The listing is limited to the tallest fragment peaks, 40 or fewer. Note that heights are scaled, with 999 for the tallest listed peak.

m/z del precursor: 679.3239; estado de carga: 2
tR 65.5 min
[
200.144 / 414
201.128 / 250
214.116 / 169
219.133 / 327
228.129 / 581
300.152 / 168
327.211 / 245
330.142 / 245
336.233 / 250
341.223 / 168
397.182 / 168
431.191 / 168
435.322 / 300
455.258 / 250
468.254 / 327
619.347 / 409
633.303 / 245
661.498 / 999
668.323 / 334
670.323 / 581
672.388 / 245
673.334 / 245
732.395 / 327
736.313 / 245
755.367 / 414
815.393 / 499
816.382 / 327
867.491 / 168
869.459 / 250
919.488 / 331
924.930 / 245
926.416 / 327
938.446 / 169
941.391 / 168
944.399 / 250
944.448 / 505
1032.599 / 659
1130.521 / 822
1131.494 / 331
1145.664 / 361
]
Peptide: QVWEFAESFSK (99%)
Elemental formula: C64H88N14O19
Calculated monoisotopic mass: 1356.6350 Da
Mass error: -1.3 ppm
Backbone bonds with an ion: 5 of 10
Observed mass: 1356.633 Da
Assignments:
mz,ion
397.182,b3-17
468.254,y4
668.323,y6
670.323,precursor-18(2+)
815.393,y7
926.416,y8-18
944.448,y8
1130.521,y9

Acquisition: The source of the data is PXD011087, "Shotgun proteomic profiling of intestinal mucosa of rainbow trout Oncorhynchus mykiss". This sample is of Oncorhynchus mykiss origin. Digestion was done with trypsin. Acquired on TripleTOF 5600.